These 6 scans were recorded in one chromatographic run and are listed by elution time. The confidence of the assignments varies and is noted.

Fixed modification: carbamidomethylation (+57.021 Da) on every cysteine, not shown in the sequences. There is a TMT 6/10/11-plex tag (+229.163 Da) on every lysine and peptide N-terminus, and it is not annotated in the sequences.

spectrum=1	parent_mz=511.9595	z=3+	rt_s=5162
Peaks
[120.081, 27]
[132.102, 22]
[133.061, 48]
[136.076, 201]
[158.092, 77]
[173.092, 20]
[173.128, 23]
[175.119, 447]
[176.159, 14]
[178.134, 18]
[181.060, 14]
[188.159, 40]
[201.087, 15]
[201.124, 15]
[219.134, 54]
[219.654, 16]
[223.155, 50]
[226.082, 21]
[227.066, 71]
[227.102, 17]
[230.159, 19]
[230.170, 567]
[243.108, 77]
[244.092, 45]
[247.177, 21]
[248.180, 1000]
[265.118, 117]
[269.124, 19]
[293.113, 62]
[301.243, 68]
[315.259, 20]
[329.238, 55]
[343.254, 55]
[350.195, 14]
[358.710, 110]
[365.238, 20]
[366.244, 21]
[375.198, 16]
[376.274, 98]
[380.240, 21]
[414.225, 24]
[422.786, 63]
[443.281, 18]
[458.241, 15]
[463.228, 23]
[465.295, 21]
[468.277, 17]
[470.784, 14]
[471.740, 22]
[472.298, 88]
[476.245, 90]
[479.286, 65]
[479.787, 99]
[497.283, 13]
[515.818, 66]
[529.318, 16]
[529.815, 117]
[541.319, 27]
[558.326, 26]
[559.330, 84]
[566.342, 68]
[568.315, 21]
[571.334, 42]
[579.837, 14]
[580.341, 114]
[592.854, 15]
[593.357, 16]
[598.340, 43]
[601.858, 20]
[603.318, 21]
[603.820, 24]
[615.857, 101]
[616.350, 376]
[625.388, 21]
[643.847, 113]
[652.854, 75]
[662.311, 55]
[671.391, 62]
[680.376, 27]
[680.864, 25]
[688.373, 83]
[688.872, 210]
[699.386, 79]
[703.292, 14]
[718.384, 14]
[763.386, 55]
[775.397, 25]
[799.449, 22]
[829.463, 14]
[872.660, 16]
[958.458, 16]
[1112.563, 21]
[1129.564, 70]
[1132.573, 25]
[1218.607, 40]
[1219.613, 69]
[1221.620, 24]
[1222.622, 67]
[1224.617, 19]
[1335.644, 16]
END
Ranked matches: no reliable match
Precursor neutral mass: 1532.857 Da

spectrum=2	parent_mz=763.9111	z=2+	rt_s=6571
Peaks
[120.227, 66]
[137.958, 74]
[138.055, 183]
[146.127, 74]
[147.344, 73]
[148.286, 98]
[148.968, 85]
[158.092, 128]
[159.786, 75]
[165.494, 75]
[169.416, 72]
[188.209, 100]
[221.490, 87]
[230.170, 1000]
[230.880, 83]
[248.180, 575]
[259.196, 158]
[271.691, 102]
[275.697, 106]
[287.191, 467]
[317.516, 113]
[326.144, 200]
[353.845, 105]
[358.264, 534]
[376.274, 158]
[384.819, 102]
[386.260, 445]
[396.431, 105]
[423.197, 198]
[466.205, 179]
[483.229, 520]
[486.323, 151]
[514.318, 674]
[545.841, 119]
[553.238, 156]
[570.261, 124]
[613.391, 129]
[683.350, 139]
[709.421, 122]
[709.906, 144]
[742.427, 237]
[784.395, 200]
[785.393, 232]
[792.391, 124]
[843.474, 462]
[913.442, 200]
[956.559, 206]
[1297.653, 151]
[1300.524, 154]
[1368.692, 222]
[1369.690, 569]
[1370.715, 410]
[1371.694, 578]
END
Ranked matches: no confident match
Precursor neutral mass: 1525.808 Da

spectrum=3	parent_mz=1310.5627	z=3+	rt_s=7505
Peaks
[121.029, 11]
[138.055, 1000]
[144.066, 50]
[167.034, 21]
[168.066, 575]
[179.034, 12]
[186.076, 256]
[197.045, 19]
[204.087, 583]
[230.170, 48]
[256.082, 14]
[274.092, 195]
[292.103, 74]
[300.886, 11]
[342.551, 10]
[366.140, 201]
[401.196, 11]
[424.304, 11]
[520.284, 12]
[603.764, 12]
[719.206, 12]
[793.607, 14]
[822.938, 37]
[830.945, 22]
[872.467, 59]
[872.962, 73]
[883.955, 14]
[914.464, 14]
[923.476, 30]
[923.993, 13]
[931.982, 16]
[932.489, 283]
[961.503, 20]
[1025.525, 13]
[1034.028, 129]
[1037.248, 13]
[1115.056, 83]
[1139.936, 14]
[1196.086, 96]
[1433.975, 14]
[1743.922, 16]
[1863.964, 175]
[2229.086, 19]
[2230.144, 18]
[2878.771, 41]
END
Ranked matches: no reliable match
Precursor neutral mass: 3928.666 Da

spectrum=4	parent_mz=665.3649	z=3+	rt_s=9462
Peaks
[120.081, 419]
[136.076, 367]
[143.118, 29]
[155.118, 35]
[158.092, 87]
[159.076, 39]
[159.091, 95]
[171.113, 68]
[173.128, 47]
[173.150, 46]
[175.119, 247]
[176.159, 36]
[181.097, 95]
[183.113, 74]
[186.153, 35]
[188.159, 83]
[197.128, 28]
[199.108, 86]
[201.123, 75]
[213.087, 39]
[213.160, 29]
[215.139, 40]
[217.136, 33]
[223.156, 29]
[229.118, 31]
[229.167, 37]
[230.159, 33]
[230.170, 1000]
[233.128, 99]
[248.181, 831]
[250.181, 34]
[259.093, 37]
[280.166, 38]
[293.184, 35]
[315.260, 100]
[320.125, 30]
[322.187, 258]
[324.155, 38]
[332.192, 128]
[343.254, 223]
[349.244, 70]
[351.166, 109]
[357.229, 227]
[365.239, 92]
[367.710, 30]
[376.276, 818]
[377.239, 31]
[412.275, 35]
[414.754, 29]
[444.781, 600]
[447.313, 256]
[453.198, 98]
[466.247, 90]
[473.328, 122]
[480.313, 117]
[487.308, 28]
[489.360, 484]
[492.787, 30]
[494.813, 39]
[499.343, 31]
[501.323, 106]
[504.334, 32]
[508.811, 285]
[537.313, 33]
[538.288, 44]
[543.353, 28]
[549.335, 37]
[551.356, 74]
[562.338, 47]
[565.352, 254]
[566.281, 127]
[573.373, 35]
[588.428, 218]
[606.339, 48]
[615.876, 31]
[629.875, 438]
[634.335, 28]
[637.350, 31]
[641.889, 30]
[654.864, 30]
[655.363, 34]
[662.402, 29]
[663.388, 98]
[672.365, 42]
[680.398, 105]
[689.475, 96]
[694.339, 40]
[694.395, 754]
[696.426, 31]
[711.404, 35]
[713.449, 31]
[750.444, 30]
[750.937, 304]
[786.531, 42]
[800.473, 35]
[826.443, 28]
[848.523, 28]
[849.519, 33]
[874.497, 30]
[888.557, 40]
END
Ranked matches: no confident match
Precursor neutral mass: 1993.073 Da

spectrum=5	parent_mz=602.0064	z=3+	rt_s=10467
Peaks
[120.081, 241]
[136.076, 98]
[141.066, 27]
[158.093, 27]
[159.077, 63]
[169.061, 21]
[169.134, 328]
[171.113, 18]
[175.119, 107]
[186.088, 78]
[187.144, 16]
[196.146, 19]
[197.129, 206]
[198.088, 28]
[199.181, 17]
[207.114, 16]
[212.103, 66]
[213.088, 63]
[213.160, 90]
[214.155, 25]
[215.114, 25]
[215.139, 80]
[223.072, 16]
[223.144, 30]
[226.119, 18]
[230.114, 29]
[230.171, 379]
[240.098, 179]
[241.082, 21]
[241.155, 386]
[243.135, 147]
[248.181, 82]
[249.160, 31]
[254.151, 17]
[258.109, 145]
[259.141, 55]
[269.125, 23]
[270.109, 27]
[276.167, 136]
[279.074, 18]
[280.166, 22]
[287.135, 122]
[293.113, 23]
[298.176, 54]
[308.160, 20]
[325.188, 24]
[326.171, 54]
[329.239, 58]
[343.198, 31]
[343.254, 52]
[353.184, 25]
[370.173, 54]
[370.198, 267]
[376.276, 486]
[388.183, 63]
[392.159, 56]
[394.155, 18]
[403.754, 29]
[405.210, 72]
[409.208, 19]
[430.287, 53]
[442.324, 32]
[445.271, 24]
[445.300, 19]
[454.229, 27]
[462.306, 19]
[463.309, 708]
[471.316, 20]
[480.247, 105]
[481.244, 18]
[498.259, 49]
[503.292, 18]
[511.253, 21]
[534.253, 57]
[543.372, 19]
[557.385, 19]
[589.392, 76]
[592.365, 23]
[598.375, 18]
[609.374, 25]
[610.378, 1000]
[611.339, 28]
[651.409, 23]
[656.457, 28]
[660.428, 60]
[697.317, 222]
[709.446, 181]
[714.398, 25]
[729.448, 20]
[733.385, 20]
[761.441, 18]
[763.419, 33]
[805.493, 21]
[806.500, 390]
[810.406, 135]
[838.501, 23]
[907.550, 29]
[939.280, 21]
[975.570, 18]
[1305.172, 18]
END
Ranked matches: no reliable match
Precursor neutral mass: 1802.997 Da

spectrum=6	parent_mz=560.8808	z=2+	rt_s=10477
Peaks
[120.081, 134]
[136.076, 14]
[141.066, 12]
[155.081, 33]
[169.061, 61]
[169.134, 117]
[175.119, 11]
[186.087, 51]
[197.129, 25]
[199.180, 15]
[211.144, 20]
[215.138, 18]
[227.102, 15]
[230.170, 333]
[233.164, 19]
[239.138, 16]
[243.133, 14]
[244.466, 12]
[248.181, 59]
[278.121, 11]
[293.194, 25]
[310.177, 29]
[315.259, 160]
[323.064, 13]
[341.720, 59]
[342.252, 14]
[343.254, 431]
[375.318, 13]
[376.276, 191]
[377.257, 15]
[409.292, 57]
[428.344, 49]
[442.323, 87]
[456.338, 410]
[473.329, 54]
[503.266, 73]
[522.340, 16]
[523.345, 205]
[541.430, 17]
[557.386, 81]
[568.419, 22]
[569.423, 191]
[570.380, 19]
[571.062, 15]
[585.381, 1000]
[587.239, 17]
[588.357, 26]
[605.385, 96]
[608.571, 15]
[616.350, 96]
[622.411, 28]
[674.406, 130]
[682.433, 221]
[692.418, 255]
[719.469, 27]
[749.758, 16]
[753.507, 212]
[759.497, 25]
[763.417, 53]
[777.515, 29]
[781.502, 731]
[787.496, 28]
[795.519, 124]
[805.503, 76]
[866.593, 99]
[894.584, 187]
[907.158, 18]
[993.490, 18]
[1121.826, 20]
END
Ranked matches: no confident match
Precursor neutral mass: 1119.747 Da

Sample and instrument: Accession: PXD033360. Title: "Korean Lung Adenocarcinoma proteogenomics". The analysed material came from Homo sapiens. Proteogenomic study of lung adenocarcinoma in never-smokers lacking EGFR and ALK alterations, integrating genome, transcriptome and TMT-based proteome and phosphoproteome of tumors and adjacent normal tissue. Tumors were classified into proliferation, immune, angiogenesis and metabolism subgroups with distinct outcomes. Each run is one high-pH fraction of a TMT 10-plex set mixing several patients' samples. The sample: material: lung tissue; clinical group: never-smoker lung adenocarcinoma without EGFR or ALK alteration; extract: tryptic peptides, high-pH reversed-phase fraction, global proteome; fraction: 3. Digestion protease: trypsin. Acquisition: HCD on Q Exactive.